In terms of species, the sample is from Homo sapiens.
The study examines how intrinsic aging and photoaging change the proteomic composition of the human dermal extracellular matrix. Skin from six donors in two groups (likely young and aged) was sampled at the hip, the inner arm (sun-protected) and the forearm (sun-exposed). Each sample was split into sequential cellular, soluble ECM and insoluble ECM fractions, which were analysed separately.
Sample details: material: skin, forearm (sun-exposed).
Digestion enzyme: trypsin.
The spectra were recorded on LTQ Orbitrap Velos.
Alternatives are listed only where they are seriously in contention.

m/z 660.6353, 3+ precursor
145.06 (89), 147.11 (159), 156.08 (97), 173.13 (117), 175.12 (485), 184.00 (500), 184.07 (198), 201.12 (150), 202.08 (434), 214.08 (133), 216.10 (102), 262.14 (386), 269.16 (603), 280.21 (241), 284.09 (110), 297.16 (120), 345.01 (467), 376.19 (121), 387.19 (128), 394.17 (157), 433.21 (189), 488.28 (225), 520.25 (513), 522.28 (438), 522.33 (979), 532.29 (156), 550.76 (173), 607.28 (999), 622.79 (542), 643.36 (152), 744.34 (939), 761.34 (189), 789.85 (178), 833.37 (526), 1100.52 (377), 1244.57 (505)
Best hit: GGSISGGGYGSGGGK[+57.0215]HSSGGGSR [70%] / something else [30%]
Explained peaks:
607.28  y7
744.34  y8
622.79  y14^2+
833.37  y19^2+
520.25  y6
1244.57  y14
175.12  y1
202.08  b3
1100.52  y12
184.07  b3-H2O
433.21  y5
761.34  y17^2+
789.85  y18^2+
550.76  y12^2+
201.12  internal SI
376.19  y4
297.16  b4-H2O
173.13  internal SI-CO
145.06  internal GS